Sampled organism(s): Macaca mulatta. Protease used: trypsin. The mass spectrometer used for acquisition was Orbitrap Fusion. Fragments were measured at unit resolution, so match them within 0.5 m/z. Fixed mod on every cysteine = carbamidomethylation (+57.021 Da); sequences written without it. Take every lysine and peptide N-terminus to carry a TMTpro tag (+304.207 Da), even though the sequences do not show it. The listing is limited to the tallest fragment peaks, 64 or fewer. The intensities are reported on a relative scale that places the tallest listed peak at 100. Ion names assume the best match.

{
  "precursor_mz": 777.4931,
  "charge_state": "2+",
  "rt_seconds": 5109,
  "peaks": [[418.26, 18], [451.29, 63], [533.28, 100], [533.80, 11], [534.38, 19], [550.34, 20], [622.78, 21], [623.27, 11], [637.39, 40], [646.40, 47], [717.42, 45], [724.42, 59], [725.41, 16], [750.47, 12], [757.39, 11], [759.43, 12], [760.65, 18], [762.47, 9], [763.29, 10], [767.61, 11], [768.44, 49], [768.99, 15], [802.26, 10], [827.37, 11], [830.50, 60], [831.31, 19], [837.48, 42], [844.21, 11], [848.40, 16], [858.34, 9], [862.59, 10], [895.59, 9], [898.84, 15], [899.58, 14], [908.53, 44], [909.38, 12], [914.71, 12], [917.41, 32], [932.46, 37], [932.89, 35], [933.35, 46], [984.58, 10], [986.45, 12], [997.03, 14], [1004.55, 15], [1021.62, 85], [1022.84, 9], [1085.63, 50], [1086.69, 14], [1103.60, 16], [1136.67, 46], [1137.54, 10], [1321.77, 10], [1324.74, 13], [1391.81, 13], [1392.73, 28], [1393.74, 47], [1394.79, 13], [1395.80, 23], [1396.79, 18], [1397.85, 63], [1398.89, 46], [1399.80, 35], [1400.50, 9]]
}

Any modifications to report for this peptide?
No modifications to list.

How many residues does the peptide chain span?
The peptide has 9 residues.

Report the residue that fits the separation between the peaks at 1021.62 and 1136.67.
A residue mass of 115.03, that of aspartate (D), matches the observed gap of 115.05.

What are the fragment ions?
b1 (418.26), y1 (451.29), b2 (533.28), y2 (550.34), y3 (637.39), b3 (646.40), b4 (717.42), y4 (724.42), y4 isotope (725.41), parent-H2O++ (768.44), b5 (830.50), b5 isotope (831.31), y5 (837.48), b6-H2O (899.58), y6 (908.53), y6 isotope (909.38), b6 (917.41), b7 (1004.55), y7 (1021.62), b8-H2O (1085.63), b8-H2O isotope (1086.69), b8 (1103.60), y8 (1136.67), y8 isotope (1137.54)

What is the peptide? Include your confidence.
IDIALSSVK (prob. 0.99)

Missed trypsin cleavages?
None present.